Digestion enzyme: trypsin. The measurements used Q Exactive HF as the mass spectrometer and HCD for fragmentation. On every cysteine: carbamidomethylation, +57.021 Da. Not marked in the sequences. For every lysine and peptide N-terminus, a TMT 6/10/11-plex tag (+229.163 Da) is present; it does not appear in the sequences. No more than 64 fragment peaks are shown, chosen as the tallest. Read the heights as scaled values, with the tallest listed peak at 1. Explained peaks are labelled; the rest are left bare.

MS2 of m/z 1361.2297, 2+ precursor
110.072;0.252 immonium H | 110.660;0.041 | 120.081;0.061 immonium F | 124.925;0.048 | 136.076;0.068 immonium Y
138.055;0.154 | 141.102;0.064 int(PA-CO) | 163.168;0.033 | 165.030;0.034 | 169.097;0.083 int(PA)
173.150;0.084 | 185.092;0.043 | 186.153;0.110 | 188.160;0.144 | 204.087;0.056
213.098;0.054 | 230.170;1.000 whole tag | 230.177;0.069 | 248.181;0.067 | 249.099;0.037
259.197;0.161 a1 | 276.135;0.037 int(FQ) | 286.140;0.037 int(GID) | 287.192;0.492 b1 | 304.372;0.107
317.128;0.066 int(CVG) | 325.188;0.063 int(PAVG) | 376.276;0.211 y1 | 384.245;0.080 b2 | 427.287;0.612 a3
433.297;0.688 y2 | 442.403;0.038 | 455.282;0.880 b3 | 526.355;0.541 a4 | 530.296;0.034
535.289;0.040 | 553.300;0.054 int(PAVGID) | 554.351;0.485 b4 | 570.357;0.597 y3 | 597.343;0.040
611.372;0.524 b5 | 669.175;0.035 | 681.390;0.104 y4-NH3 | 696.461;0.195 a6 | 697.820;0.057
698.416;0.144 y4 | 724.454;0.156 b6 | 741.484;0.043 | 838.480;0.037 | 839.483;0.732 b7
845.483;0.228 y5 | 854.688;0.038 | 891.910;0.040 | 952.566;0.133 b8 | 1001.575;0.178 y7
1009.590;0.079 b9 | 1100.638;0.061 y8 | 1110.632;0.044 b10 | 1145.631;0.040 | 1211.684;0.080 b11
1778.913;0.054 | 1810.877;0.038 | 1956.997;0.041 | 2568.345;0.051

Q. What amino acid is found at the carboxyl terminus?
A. K, lysine.

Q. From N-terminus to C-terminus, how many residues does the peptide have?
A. The peptide has 22 residues.

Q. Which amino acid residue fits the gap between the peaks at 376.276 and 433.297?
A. Gap of 57.021 observed, consistent with residue mass 57.021 for glycine (G).

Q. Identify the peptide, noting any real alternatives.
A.
* GPAVGIDLGTTYSCVGVFQHGK (confidence 0.99)

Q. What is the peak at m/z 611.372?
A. The peak at m/z 611.372 is the ion b5, which here means the first 5 residues (GPAVG), charge 1+.

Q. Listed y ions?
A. y1, y2, y3, y4, y5, y7 and y8.

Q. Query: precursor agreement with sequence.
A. The deviation from the calculated m/z of 1361.2254 is +3.2 ppm.

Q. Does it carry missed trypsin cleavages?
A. The peptide contains none.